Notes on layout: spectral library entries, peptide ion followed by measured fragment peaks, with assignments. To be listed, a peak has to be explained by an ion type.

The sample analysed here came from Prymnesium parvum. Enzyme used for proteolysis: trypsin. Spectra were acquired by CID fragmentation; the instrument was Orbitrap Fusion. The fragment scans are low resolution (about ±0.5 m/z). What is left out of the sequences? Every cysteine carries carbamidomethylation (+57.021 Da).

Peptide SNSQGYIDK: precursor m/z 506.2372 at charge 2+
```text
  865.5  14 <b8>
  848.4  5 <b8-NH3>
  810.4  40 <y7>
  792.4  5 <y7-H2O>
  733.3  4 <b7-NH3>
  723.4  7 <y6>
  595.3  19 <y5>
  538.3  3 <y4>
  497.3  100 <precursor-H2O++>
  457.3  3 <b5-NH3>
  417.2  3 <b4>
  400.1  7 <b4-NH3>
  375.2  12 <y3>
  289.2  14 <b3>
  272.1  8 <b3-NH3>
  262.2  13 <y2>
  244.2  21 <y2-H2O>
  202.1  16 <b2>
  185.1  6 <b2-NH3>
  147.0  3 <y1>
```
Conf.: near certain, 99%

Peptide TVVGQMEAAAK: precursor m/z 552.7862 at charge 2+
```text
  958.5  6 <b10>
  904.5  100 <y9>
  869.5  2 <b9-H2O>
  805.4  50 <y8>
  748.4  6 <y7>
  727.4  3 <b7-H2O>
  620.3  12 <y6>
  602.4  17 <y6-H2O>
  543.8  13 <precursor-H2O++>
  489.3  6 <y5>
  485.3  3 <b5>
  467.4  3 <b5-H2O>
  452.7  43 <y9++>
  357.2  2 <b4>
  300.2  14 <b3>
  289.2  3 <y3>
  218.2  3 <y2>
  201.1  34 <b2>
  173.2  28 <a2>
```
Conf.: near certain, 99%

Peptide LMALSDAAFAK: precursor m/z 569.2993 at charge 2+
```text
  893.5  84 <y9>
  822.5  20 <y8>
  709.4  100 <y7>
  631.3  14 <b6>
  622.3  36 <y6>
  516.1  22 <b5>
  507.2  14 <y5>
  429.2  50 <b4>
  401.3  34 <a4>
  365.2  29 <y3>
  316.1  54 <b3>
  298.1  13 <b3-H2O>
  288.2  12 <a3>
  245.2  79 <b2>
  217.1  85 <a2>
```
Conf.: near certain, 99%